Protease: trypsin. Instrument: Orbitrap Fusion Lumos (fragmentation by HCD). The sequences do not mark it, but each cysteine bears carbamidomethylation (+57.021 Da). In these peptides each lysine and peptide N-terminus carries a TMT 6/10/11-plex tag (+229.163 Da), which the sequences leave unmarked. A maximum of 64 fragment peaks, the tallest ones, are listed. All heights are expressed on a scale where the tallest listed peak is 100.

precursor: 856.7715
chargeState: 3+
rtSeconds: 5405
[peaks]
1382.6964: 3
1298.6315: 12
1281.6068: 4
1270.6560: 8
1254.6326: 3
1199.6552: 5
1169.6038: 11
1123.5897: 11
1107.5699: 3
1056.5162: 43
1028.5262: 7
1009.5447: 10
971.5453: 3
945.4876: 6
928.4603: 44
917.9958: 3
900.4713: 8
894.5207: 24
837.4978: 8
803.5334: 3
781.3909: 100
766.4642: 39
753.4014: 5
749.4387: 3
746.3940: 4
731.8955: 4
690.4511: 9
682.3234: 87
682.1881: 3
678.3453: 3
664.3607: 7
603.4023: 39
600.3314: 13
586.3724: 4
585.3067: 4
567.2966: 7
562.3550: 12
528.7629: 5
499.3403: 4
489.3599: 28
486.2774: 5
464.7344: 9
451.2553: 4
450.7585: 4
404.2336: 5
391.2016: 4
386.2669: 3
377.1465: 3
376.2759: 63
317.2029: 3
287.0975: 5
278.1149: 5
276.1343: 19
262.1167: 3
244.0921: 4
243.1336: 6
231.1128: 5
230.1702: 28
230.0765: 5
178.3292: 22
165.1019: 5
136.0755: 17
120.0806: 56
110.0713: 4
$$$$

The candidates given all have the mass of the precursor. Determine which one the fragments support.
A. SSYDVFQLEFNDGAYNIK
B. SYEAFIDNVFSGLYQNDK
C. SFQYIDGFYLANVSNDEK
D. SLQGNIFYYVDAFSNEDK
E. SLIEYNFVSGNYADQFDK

(A)
Ion types: b and y; matched: 18 for A, 3 for B, 2 for C, 2 for D and 2 for E.

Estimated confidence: 0.99
Peak labels: Imm-F at 120.0806 | Imm-Y at 136.0755 | ND internal at 230.0765 | whole tag at 230.1702 | LE internal at 243.1336 | DGA internal at 244.0921 | FN internal at 262.1167 | FQ internal at 276.1343 | YN internal at 278.1149 | NDG internal at 287.0975 | b1 at 317.2029 | y1 at 376.2759 | FND internal at 377.1465 | b2 at 404.2336 | y2 at 489.3599 | b3 at 567.2966 | y3-NH3 at 586.3724 | y3 at 603.4023 | b4 at 682.3234 | y4-NH3 at 749.4387 | a5 at 753.4014 | y4 at 766.4642 | b5 at 781.3909 | y5 at 837.4978 | y6 at 894.5207 | b6 at 928.4603 | y7 at 1009.5447 | a7 at 1028.5262 | b7 at 1056.5162 | y8 at 1123.5897 | b8 at 1169.6038 | y9 at 1270.6560 | b9-NH3 at 1281.6068 | b9 at 1298.6315